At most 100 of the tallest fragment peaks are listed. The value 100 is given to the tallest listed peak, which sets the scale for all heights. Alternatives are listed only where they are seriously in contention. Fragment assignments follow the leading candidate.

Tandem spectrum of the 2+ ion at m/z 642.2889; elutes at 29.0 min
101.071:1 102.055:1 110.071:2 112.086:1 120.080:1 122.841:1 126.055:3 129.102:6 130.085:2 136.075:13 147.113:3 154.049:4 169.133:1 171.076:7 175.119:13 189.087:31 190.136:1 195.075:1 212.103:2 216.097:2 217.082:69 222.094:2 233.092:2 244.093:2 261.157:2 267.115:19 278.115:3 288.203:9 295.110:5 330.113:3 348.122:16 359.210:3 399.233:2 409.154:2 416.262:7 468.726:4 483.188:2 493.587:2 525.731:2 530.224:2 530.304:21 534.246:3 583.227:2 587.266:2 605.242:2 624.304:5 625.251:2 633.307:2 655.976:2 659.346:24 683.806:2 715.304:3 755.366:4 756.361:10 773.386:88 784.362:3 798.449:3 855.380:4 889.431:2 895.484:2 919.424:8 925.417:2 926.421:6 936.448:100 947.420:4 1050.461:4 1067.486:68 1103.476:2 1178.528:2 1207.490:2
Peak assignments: 175.119 y1, 288.203 y2, 416.262 y3, 530.304 y4, 659.346 y5, 773.386 y6, 936.448 y7, 468.726 y7^2+, 1067.486 y8, 534.246 y8^2+, 217.082 b2, 348.122 b3, 399.233 y3-17, 755.366 y6-18, 756.361 y6-17, 919.424 y7-17, 1050.461 y8-17, 525.731 y8-17^2+, 1178.528 y9-18, 330.113 b3-18, 189.087 a2, 216.097 int(NE-28), 244.093 int(NE), 267.115 int(MY-28), 278.115 int(YN), 295.110 int(MY), 409.154 int(MYN), 101.071 Q immonium, 102.055 E immonium, 112.086 R-17 immonium, 136.075 Y immonium
Top hit: SEMYNENQLR (0.99)
Modified residues: none
Formula: C52H82N16O20S
Calculated monoisotopic mass: 1282.5612 Da
Mass error: +1.6 ppm
Matched intensity: 84%
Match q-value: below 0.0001
Protein: Alpha-galactosidase (TGME49_254880, S8FD94)
Location: 116-125
Protein's organism: Toxoplasma gondii
Order taken from the database: S1-E2

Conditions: Organism(s): Toxoplasma gondii ME49. Recorded for this sample: strain: ME49; extract: in-gel tryptic digest. Proteins were cut into peptides with trypsin. Instrument for these spectra: Orbitrap Eclipse.